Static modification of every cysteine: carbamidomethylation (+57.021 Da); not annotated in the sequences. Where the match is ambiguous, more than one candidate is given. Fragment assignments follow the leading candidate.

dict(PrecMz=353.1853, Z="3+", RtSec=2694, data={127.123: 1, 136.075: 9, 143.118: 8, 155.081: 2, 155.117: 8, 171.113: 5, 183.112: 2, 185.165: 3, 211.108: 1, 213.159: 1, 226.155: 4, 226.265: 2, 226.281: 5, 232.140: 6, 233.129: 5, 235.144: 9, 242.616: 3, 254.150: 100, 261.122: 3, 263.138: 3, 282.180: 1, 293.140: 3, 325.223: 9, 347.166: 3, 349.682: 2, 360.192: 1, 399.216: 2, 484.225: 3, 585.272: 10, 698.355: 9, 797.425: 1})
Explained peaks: 232.14 is y2; 347.17 is y3; 484.23 is y4; 242.62 is y4^2; 585.27 is y5; 293.14 is y5^2; 698.36 is y6; 349.68 is y6^2; 797.43 is y7; 399.22 is y7^2; 261.12 is b2; 360.19 is b3; 233.13 is a2; 136.08 is Imm-Y
Top candidate: PYVITHDGR 0.99
Modifications: none; Monoisotopic mass: 1056.5352 Da; Precursor error: -1.1 ppm; Matched intensity: 27%; Bonds covered: 6 of 8; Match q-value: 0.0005; Protein match: 40S ribosomal protein S4 (CHLRE_06g308250v5, A8IMP6); Protein positions: 137-145

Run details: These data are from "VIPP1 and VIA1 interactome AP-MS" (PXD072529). The study's record names Synechocystis sp. PCC 6803 and Chlamydomonas reinhardtii. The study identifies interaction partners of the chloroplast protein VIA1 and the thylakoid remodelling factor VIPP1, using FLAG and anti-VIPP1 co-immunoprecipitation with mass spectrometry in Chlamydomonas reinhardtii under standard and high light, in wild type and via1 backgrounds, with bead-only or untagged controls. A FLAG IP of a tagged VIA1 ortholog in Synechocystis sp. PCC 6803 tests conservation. Sample details: extract: co-immunoprecipitation eluate, in-gel trypsin digest. For digestion, trypsin was used. Fragmentation = HCD.